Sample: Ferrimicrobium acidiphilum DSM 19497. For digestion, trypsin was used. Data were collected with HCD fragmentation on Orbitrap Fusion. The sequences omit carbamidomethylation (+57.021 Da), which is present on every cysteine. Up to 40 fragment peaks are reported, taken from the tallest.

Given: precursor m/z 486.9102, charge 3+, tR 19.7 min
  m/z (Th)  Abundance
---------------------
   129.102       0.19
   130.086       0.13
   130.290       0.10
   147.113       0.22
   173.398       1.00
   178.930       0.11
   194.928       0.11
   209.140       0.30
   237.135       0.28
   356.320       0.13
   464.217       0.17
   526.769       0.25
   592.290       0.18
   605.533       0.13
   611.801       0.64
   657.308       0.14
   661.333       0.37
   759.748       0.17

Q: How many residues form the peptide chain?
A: A total of 12 residues.

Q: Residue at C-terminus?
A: Lysine, i.e. K.

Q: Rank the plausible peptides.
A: HVLNRYPDGMEK
Confidence in the match: almost certain, 99%

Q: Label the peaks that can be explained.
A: y1 (147.113), y4 (464.217), y10^2 (611.801), y11^2 (661.333), b2 (237.135), b9^2 (526.769), b10^2 (592.290), y1-18 (129.102), y1-17 (130.086), a2 (209.140)

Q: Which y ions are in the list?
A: y1, y4, y10 and y11.

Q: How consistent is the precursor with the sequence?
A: Error +0.2 ppm vs. calculated m/z 486.9101.